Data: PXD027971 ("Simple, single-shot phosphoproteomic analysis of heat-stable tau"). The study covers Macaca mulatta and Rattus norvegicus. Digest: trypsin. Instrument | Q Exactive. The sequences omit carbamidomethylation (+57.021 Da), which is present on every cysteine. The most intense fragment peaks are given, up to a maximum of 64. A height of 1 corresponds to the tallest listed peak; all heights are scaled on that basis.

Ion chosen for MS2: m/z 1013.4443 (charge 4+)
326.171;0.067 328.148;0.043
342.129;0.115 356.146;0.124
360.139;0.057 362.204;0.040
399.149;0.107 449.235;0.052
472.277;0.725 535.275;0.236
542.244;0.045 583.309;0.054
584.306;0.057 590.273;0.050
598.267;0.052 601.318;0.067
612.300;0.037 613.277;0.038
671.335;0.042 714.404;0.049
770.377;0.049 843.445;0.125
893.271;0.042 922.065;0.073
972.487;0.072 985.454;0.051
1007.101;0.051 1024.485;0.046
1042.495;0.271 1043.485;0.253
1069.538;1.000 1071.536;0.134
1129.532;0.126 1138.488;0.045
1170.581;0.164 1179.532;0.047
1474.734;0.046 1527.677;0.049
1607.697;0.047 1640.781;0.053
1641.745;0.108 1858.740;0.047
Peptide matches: unidentified